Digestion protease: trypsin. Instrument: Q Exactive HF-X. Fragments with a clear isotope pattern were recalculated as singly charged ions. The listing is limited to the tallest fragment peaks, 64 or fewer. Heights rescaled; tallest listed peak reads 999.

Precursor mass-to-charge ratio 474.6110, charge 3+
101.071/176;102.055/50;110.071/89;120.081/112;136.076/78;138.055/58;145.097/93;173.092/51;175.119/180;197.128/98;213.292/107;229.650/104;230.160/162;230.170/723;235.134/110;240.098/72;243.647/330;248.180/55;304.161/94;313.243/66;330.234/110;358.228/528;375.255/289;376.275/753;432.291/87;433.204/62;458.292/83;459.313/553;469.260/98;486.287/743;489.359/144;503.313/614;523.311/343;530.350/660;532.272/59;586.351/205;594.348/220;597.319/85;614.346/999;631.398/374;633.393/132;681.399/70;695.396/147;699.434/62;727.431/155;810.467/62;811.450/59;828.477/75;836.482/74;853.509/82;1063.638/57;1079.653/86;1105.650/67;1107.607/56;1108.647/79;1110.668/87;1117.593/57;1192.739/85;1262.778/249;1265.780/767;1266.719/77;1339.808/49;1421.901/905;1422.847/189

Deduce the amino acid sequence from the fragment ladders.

The neutral mass of the precursor (m/z 474.6110, 3+) is 1420.811 Da.

y series from the C-terminal end, starting value H2O + H+ (19.018):
y1 376.275: +357.257 = K(+229.16)
y2 523.311: +147.036 = M(+15.99)
y3 594.348: +71.037 = A
y4 695.396: +101.048 = T
What is left from the last y ion to MH+: 726.42 = a gap that this step does not resolve

b ions: N-terminus first, starting mass one proton (1.007):
b1 358.228: +357.221 = Q with the terminal +229.16
b2 486.287: +128.059 = Q
b3 614.346: +128.059 = Q
b4 727.431: +113.085 = L/I
b5 828.477: +101.046 = T
Final b -> MH+ less water: 575.33 = a gap that this step does not resolve

Peptide matched to the spectrum: [TMT6plex]-QQQLTAM[Oxidation]K[TMT6plex], computed mass 1420.811 Da. Note that the steps do not separate L from I.

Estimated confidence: 99%
Peak assignments: 614.346 -> b(3) | 376.275 -> y(1) | 486.287 -> b(2) | 230.170 -> intact tag | 530.350 -> y(3)-CH4SO | 459.313 -> y(2)-CH4SO | 358.228 -> b(1) | 631.398 -> y(4)-CH4SO | 523.311 -> y(2) | 594.348 -> y(3) | 586.351 -> a(3) | 101.071 -> imm. Q | 727.431 -> b(4) | 695.396 -> y(4) | 330.234 -> a(1) | 469.260 -> b(2)-NH3 | 597.319 -> b(3)-NH3 | 458.292 -> a(2) | 828.477 -> b(5) | 810.467 -> b(5)-H2O | 699.434 -> a(4) | 811.450 -> b(5)-NH3